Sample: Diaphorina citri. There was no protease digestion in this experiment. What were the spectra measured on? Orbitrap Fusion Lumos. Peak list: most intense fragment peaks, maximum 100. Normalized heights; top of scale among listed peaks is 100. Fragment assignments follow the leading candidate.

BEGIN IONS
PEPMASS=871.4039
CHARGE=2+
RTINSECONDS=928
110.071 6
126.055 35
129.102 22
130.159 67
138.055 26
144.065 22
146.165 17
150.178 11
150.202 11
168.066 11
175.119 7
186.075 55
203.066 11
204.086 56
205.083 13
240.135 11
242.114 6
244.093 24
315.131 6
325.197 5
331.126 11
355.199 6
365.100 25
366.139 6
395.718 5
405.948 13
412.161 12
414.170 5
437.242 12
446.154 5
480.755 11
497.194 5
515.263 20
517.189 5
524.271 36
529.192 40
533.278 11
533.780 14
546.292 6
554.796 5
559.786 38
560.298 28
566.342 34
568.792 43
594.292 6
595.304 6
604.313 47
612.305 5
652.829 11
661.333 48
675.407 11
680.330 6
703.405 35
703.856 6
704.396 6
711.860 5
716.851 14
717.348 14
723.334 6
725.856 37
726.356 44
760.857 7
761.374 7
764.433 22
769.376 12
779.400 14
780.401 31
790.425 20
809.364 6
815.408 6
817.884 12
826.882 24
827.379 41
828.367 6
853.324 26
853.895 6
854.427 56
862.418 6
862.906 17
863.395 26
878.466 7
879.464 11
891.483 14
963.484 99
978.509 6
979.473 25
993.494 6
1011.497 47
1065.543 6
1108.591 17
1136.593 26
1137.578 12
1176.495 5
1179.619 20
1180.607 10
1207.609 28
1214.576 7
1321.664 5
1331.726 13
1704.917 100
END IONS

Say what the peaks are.
110.071: immonium H; 205.083: y2; 315.131: internal ANE; 325.197: b3; 331.126: internal NES; 437.242: b8-H2O^2; 446.154: internal NESD; 480.755: b9-H2O^2; 517.189: y5-H2O; 524.271: b10-H2O^2; 533.278: b10^2; 533.780: b10^2+i; 559.786: b11-H2O^2; 566.342: b5; 568.792: b11^2; 595.304: b12-H2O^2; 604.313: b12^2; 652.829: b13-NH3^2; 661.333: b13^2; 675.407: a6; 703.405: b6; 716.851: b14-H2O^2; 717.348: b14-NH3^2; 725.856: b14^2; 726.356: b14^2+i; 760.857: b15-NH3^2; 769.376: b15^2; 790.425: b7; 817.884: b16-H2O^2; 826.882: b16^2; 827.379: y16-NH3^2; 862.418: precursor-H2O^2; 862.906: precursor-NH3^2; 891.483: b8; 978.509: b9; 1065.543: b10; 1108.591: a11; 1136.593: b11; 1176.495: y12; 1179.619: a12; 1207.609: b12; 1321.664: b13

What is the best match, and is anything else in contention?
APRLQHSTSSAANESDA - 99%

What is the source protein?
ATPase family AAA domain-containing protein 1-like (LOC103506364, A0A3Q0ILV3), residues 147 to 163.

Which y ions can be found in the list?
y2 and y12.

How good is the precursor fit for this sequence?
Theory gives m/z 871.4086; the error is then -5.4 ppm.

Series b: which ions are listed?
b3, b5, b6, b7, b8, b9, b10, b11, b12, b13, b14, b15 and b16.